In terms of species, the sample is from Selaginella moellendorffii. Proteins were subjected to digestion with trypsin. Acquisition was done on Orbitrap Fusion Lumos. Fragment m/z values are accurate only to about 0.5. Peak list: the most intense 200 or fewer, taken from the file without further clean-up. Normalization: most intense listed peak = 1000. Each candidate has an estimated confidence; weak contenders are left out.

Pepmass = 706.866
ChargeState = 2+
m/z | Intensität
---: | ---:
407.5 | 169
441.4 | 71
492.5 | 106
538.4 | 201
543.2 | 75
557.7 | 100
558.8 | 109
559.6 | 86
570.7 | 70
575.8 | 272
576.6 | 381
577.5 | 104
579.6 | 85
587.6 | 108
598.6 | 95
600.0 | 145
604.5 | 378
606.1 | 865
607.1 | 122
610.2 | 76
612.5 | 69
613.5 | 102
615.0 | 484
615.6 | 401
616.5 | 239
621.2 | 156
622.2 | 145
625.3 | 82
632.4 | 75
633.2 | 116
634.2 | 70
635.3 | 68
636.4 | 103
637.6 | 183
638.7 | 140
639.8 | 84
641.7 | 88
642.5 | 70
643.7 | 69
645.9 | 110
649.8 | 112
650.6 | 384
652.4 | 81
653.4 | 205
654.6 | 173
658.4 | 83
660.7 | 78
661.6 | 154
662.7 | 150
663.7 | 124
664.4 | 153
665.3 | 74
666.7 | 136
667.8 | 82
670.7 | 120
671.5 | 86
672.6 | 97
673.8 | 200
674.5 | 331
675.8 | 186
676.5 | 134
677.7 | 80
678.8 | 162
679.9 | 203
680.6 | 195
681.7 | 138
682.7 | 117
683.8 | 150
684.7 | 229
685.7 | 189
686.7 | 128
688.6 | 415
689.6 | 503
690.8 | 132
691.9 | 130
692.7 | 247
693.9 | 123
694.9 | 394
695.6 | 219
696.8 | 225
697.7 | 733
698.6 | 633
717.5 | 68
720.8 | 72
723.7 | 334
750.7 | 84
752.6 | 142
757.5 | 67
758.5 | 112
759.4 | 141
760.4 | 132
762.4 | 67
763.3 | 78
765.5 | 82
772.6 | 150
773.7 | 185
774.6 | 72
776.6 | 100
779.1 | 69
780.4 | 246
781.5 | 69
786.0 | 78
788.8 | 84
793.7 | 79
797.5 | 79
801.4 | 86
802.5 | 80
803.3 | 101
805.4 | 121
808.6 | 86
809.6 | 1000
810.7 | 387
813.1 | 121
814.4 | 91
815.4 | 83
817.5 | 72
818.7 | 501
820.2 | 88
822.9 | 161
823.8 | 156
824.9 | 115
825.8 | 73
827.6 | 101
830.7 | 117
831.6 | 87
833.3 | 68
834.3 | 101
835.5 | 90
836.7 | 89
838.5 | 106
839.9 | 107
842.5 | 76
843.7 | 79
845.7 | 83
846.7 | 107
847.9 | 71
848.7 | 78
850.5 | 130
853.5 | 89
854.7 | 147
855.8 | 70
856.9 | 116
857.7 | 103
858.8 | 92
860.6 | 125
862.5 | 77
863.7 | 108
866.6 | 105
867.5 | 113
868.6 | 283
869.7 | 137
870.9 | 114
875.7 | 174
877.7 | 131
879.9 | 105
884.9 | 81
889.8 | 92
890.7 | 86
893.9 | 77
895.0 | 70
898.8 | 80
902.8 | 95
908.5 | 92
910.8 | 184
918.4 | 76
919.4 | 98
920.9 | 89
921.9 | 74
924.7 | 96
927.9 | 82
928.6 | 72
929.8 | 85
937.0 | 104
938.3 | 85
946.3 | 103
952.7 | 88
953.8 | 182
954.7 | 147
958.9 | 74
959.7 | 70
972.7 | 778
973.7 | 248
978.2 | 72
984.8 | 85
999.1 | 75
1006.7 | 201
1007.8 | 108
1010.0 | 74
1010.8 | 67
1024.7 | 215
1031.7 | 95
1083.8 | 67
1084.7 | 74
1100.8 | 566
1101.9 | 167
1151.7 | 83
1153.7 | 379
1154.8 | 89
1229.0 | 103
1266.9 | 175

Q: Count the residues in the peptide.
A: Its length is 12 residues.

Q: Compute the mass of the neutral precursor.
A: The value is 1411.717 Da, the product of (m/z − 1.00728) and 2.

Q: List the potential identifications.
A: LAQQYGDVMFLK
Reliability: 0.99

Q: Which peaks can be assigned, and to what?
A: {"407.5": "y(3)", "441.4": "b(4)", "604.5": "b(5)", "615.0": "y(10)^2", "637.6": "y(5)", "650.6": "y(11)^2", "697.7": "precursor-H2O^2", "752.6": "y(6)", "758.5": "b(7)-H2O", "776.6": "b(7)", "809.6": "y(7)", "810.7": "y(7)+i", "875.7": "b(8)", "972.7": "y(8)", "973.7": "y(8)+i", "1006.7": "b(9)", "1007.8": "b(9)+i", "1100.8": "y(9)", "1101.9": "y(9)+i", "1153.7": "b(10)", "1154.8": "b(10)+i"}

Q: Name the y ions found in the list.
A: y3, y5, y6, y7, y8, y9, y10 and y11.